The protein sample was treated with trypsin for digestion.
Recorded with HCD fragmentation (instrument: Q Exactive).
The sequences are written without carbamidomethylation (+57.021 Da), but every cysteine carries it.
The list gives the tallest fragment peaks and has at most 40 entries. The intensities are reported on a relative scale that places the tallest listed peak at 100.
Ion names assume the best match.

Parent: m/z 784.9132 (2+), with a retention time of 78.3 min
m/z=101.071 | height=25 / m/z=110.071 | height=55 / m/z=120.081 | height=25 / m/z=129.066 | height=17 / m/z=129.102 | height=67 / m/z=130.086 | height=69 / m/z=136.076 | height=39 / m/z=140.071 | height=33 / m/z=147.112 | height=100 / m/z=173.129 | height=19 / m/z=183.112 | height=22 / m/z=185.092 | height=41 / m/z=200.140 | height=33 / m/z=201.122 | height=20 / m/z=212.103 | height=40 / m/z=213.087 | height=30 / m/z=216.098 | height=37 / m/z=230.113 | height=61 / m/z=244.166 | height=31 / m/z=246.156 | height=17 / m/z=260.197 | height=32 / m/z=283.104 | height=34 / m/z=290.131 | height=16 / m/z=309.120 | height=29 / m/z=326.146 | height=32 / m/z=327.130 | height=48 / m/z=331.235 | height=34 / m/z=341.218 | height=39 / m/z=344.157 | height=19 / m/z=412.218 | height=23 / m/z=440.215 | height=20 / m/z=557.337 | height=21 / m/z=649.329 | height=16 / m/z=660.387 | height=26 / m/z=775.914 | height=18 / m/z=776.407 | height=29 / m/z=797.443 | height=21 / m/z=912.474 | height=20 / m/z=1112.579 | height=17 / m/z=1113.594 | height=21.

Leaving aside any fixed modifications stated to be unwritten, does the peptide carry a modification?
Modifications to report: none.

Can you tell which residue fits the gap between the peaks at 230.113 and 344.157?
The separation is 114.044, consistent with asparagine (N) at residue mass 114.043.

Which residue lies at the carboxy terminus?
That is lysine (K).

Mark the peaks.
147.112 [y1], 260.197 [y2], 331.235 [y3], 660.387 [y6], 797.443 [y7], 912.474 [y8], 1112.579 [y10], 230.113 [b2], 344.157 [b3], 129.102 [y1-H2O], 130.086 [y1-NH3], 212.103 [b2-H2O], 213.087 [b2-NH3], 326.146 [b3-H2O], 327.130 [b3-NH3], 440.215 [b4-NH3], 101.071 [a1], 775.914 [parent-H2O²⁺], 776.407 [parent-NH3²⁺], 173.129 [internal LS-CO], 183.112 [internal LS-H2O], 201.122 [internal LS], 216.098 [internal TN], 110.071 [H immonium]

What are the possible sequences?
QTNLSIDHTIDAIK (prob. 99%)

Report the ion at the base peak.
It is y1 at m/z 147.112: the last residue (K), charge 1+.

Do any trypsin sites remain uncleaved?
None.